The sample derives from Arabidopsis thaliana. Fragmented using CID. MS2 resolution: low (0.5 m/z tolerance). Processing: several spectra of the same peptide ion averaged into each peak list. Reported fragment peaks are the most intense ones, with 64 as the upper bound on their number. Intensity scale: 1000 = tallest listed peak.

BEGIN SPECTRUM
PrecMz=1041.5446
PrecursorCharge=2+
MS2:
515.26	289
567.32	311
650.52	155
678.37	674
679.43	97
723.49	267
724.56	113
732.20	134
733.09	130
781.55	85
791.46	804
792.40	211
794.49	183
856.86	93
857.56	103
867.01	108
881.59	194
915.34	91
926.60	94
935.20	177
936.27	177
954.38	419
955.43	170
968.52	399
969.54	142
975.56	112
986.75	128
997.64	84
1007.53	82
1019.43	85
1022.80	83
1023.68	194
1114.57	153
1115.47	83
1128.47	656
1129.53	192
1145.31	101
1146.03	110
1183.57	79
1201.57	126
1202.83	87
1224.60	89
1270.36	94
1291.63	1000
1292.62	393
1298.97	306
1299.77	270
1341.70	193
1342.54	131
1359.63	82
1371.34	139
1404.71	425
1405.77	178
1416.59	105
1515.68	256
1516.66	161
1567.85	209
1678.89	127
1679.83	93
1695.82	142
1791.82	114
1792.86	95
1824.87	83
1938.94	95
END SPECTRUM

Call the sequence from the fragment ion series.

Taking the precursor at m/z 1041.5446 with its charge of 2+, we get a neutral mass of 2081.075 Da.

Reading the y ions from the C-terminus, with water plus a proton (19.018) as the start:
y? 567.32: +548.30 = a gap of unknown composition
y? 723.49: +156.17 = a gap that may be R, or G + V (this step gives no order)
y? 794.49: +71.00 = A
y? 881.59: +87.10 = S
y? 968.52: +86.93 = S
y? 1128.47: +159.95 = a gap that may be C + G (this step gives no order)
y? 1291.63: +163.16 = Y
y? 1404.71: +113.08 = L/I
y? 1567.85: +163.14 = Y
y? 1695.82: +127.97 = Q
y? 1824.87: +129.05 = E
From the last y ion to the intact peptide (MH+): 257.21 = L/I with the terminal +144.10

b series, N-terminal residue first, counted from a proton (1.007):
b? 515.26: +514.25 = a gap of unknown composition
b? 678.37: +163.11 = Y
b? 791.46: +113.09 = L/I
b? 954.38: +162.92 = Y
b? 1114.57: +160.19 = a gap that may be C + G (this step gives no order)
b? 1201.57: +87.00 = S
b? 1359.63: +158.06 = a gap that may be A + S, or G + T (this step gives no order)
b? 1416.59: +56.96 = G
b? 1515.68: +99.09 = V
b? 1791.82: +276.14 = a gap that may be E + F, or E + M(+15.99), or L/I + Y (this step gives no order)
Whole peptide (MH+, less water) minus the last b ion: 272.25 = K(+144.10)

What the steps support is [+144.1021]-LEQYLY<gap 160.19>SSAGV<gap 276.14>K[+144.1021]; they leave the rest open. I and L are not distinguished.

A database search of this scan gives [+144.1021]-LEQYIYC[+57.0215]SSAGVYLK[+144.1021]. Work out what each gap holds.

160.19 Da is C[+57.0215], whose residues add up to 160.031.
276.14 Da is YL, whose residues add up to 276.147.
The whole peptide comes to 2081.075 Da, against 2081.075 measured.

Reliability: 99%
Assigned peaks: 1291.63 is y10, 791.46 is b5, 678.37 is b4, 1128.47 is y9, 1404.71 is y11, 954.38 is b6, 968.52 is y8, 1292.62 is y10 13C, 567.32 is y3, 515.26 is b3, 723.49 is y5, 1515.68 is b12, 792.40 is b5 13C, 1567.85 is y12, 881.59 is y7, 1341.70 is b10-H2O, 1129.53 is y9 13C, 794.49 is y6, 1405.77 is y11 13C, 955.43 is b6 13C, 1516.66 is b12 13C, 1114.57 is b7, 969.54 is y8 13C, 1695.82 is y13, 1342.54 is b10-H2O 13C, 1678.89 is b13 or y13-NH3, 1201.57 is b8, 1791.82 is b14, 724.56 is y5 13C, 1416.59 is b11, 679.43 is b4 13C, 1792.86 is b14 13C, 1115.47 is b7 13C, 1824.87 is y14, 1359.63 is b10, 1183.57 is b8-H2O